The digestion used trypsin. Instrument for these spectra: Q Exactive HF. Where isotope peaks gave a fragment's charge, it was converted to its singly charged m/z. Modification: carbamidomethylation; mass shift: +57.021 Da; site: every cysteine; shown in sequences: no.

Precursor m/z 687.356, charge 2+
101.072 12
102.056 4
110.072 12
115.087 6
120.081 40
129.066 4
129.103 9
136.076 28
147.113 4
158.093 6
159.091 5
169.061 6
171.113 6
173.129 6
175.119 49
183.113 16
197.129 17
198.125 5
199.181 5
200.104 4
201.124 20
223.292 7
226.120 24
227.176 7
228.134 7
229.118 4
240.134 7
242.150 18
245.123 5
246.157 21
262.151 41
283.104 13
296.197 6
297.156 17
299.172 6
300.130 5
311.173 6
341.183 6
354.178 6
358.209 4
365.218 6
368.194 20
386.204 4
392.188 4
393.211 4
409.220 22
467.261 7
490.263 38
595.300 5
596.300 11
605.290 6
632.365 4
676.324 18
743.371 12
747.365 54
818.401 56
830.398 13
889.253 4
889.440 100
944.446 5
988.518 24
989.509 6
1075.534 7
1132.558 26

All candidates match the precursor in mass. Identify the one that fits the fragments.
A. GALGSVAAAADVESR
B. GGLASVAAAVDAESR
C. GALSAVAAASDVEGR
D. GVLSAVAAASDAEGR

Candidate A. b and y ions that find a matching peak: 14 for A, 11 for B, 4 for C and 1 for D.

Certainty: firm, 99%
Labelled peaks: 101.072 [a2]; 102.056 [immonium E]; 129.066 [b2]; 158.093 [y1-NH3]; 171.113 [internal LG]; 175.119 [y1]; 201.124 [internal VE-CO]; 229.118 [internal VE]; 242.150 [b3]; 245.123 [y2-NH3]; 262.151 [y2]; 299.172 [b4]; 358.209 [a5]; 368.194 [b5-H2O]; 386.204 [b5]; 467.261 [b6-H2O]; 490.263 [y4]; 605.290 [y5]; 676.324 [y6]; 747.365 [y7]; 818.401 [y8]; 889.440 [y9]; 1075.534 [y11]; 1132.558 [y12]